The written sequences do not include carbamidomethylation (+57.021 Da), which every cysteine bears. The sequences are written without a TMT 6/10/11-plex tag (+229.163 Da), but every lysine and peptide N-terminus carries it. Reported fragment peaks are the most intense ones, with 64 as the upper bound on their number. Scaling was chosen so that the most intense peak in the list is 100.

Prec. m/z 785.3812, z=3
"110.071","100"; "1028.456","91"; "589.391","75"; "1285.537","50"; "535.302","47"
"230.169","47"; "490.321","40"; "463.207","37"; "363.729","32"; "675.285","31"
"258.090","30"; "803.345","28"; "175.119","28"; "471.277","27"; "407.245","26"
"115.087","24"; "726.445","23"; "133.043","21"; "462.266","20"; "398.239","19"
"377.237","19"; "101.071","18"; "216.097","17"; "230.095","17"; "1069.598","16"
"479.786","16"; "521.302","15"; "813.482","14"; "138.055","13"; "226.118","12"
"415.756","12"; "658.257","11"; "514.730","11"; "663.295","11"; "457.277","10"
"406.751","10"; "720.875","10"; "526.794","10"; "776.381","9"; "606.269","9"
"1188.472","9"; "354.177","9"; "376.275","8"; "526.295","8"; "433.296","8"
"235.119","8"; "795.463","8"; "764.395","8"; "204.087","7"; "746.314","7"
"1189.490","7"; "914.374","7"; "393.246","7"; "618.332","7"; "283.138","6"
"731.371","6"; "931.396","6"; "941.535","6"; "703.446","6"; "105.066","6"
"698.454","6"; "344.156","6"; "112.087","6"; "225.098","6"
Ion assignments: y1 +R = 175.12, y3 +CQ = 463.21, y5 +PD = 675.29, y6 +A = 746.31, y7 +G = 803.35, y8 +Q = 931.40, y9 +P = 1028.46, y9++ = 514.73, y10 +C = 1188.47, y11 +P = 1285.54, b1 +F = 377.24, b2 +L = 490.32, b3 +V = 589.39, b4 +H = 726.45, b4++ = 363.73, b5 +S = 813.48, b5++ = 407.25, b6 +Q = 941.54, b6++ = 471.28, b7 +Q = 1069.60, b7++ = 535.30, y5-NH3 = 658.26, y8-NH3 = 914.37, b5-H2O = 795.46, b5-H2O++ = 398.24, b6-H2O++ = 462.27, b7-H2O++ = 526.30, b7-NH3++ = 526.79, a4 = 698.45, internal SQ = 216.10, internal HS = 225.10, internal QP = 226.12, internal PC-CO = 230.10, internal PC = 258.09, internal PQG = 283.14, internal SQQ = 344.16, internal QQP = 354.18, immonium Q = 101.07, immonium H = 110.07, immonium R-NH3 = 112.09, immonium C(cam) = 133.04, intact tag = 230.17
Candidate peptides:
#1 FLVHSQQPCPQGAPDCQR [confident]
Modifications: only the fixed ones; Formula: C97[13C]4H157N30[15N]O30S2; Calculated monoisotopic mass: 2353.1259 Da; Precursor mass error: -1.7 ppm; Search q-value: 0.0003; Measured neutral mass: 2353.122 Da

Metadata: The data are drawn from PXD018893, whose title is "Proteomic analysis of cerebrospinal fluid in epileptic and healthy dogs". Origin (species): Canis lupus familiaris. Protease: trypsin. Instrument for these spectra: Q Exactive Plus.